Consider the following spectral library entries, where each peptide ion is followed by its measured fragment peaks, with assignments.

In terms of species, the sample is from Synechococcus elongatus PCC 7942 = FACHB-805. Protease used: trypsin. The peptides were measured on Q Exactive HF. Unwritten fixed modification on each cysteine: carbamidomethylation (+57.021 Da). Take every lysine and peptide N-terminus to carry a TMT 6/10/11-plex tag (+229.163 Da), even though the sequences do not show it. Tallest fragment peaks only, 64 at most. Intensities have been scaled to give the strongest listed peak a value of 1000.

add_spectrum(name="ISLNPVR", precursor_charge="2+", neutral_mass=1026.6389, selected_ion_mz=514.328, peaks={110.072: 702, 112.087: (117, "imm(R-17)"), 113.071: 51, 115.087: 128, 116.071: 120, 120.081: 280, 136.076: 333, 141.102: 73, 143.118: 129, 157.134: 46, 158.093: (247, "y_1-17"), 167.082: 64, 167.093: 164, 169.097: 59, 169.134: 127, 173.129: 87, 173.150: 51, 175.119: (1000, "y_1"), 176.160: 52, 183.149: 93, 185.092: 52, 186.088: 47, 186.124: 71, 186.153: 54, 188.160: 83, 197.129: 115, 201.123: 51, 212.103: 115, 230.170: (982, "tag ion"), 234.124: 125, 248.181: 847, 254.150: 56, 255.653: 99, 257.161: (58, "y_2-17"), 269.650: 60, 271.177: 90, 274.187: (67, "y_2"), 288.203: 101, 289.166: 47, 315.259: (77, "a_1"), 343.254: (101, "b_1"), 344.213: 60, 354.214: (99, "y_3-17"), 358.229: 60, 371.240: (58, "y_3"), 375.235: 106, 376.276: 163, 380.734: 102, 386.259: 56, 416.235: 60, 430.286: (104, "b_2"), 440.592: 87, 440.926: 55, 468.257: (48, "y_4-17"), 487.772: 98, 543.370: (99, "b_3"), 576.321: 80, 657.413: (317, "b_4"), 660.382: 63, 671.392: 54, 685.398: (96, "y_6"), 729.422: 47, 869.522: 87, 870.520: 162})
Confidence: 99%

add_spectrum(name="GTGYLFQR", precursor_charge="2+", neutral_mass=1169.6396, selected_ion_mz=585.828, peaks={110.072: 148, 112.087: (149, "imm(R-17)"), 115.087: 102, 116.071: 127, 120.081: (1000, "imm(F)"), 136.076: (333, "imm(Y)"), 141.102: 57, 158.093: (227, "y_1-17"), 165.102: 96, 173.150: 50, 175.119: (920, "y_1"), 176.160: 95, 183.149: 84, 186.153: 49, 188.160: 140, 211.144: 61, 211.473: 272, 222.163: 93, 226.119: 53, 230.170: (810, "tag ion"), 248.181: 378, 255.109: 54, 259.197: (57, "a_1"), 268.140: 78, 269.124: 84, 272.135: 62, 276.134: (96, "int FQ"), 286.151: (141, "y_2-17"), 287.192: (122, "b_1"), 303.178: (50, "y_2"), 303.223: 146, 331.218: 180, 342.145: 53, 343.254: 53, 376.276: 97, 416.193: 77, 433.220: (79, "y_3-17"), 445.261: (166, "b_3"), 471.313: 59, 514.304: 125, 516.333: 51, 541.354: 114, 544.293: 403, 563.815: 55, 580.330: (250, "a_4"), 608.324: (627, "b_4"), 640.423: 74, 645.449: 55, 657.377: 104, 693.414: (133, "a_5"), 721.408: (427, "b_5"), 768.482: 77, 783.416: (75, "y_6"), 839.510: 160, 868.477: (147, "b_6"), 900.492: 51, 901.498: 60, 941.487: 80, 995.500: 55, 1011.593: 66, 1012.522: 226, 1012.597: 86, 1013.523: 386, 1013.598: 90})
Confidence: 99%

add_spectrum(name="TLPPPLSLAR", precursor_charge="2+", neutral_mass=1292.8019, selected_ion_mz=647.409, peaks={110.072: 165, 112.087: (58, "imm(R-17)"), 115.087: 58, 116.071: 58, 120.081: 210, 136.076: 210, 143.118: 47, 158.093: (113, "y_1-17"), 167.082: 51, 167.093: 79, 173.129: 68, 173.150: 93, 175.119: (468, "y_1"), 176.160: 85, 183.149: 130, 185.092: 59, 186.153: 62, 188.160: 74, 211.144: 92, 214.155: 189, 229.130: (56, "y_2-17"), 230.170: (1000, "tag ion"), 242.150: 77, 248.181: 470, 271.181: 135, 287.192: 106, 303.223: (156, "a_1"), 313.208: 46, 315.259: 47, 319.707: 86, 331.218: (437, "b_1"), 343.254: 72, 370.209: 48, 375.235: 53, 376.276: 229, 377.238: (156, "y_7(2+)"), 400.276: 48, 405.250: (47, "int LPPP"), 416.307: (113, "a_2"), 426.291: (54, "b_2-18"), 431.274: 79, 433.297: 79, 444.302: (364, "b_2"), 487.308: 67, 490.320: 140, 544.367: 54, 561.356: 189, 614.877: 56, 615.378: 89, 656.409: (48, "y_6"), 683.429: 80, 736.436: (47, "y_7-17"), 753.462: (105, "y_7"), 761.473: 59, 790.479: 52, 800.341: 52, 833.488: (82, "y_8-17"), 850.515: (435, "y_8"), 963.599: (92, "y_9"), 1064.653: 54, 1135.694: 56, 1136.692: 107, 1138.702: 82, 1139.698: 120})
Confidence: 99%